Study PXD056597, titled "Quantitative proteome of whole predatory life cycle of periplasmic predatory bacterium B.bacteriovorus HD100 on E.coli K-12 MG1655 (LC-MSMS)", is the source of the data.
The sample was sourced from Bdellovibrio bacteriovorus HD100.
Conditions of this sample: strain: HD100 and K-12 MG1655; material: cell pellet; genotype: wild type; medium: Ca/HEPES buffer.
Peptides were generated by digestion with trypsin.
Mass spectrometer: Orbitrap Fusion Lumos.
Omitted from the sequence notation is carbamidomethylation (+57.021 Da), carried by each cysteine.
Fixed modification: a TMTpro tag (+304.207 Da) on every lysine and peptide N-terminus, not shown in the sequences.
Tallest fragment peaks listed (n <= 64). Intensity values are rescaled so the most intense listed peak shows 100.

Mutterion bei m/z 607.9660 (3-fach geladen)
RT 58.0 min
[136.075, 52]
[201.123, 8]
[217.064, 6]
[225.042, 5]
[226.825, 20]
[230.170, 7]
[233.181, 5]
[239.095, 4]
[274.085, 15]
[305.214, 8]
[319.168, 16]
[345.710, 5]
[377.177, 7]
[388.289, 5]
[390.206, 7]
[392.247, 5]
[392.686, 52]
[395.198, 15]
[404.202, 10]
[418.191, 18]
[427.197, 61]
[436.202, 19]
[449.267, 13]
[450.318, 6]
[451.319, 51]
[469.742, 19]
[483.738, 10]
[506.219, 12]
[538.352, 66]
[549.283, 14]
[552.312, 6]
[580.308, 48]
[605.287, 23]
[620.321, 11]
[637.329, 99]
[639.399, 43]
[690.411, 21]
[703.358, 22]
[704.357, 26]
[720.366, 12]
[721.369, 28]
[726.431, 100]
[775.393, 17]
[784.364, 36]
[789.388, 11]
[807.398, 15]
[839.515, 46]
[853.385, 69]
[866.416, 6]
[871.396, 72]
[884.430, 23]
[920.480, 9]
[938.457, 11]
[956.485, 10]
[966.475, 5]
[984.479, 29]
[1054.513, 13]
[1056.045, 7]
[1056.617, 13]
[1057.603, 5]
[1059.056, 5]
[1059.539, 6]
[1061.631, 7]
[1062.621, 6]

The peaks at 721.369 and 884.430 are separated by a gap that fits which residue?
With a residue mass of 163.063, tyrosine (Y) matches the gap of 163.061.

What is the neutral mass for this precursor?
By the relation M = (m/z − 1.00728) × 3, M is 1820.876 Da.

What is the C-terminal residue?
R (arginine).

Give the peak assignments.
y(3) +SDR (377.177), y(4) +E (506.219), y(5) +V (605.287), y(6) +V (704.357), y(7) +A (775.393), y(8) +Y (938.457), b(2) +ED (549.283), b(3) +A (620.321), b(4) +T (721.369), b(5) +Y (884.430), b(4)-H2O (703.358), b(5)-H2O (866.416), imm(Y) (136.075), cleaved tag (305.214)

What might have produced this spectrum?
* EDATYYAVVESDR - 0.99

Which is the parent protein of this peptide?
Swiss Army Knife 2H phosphoesterase domain-containing protein (Bd2054, Q6MLF7), residues 132 to 144.

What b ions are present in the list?
b2, b3, b4 and b5.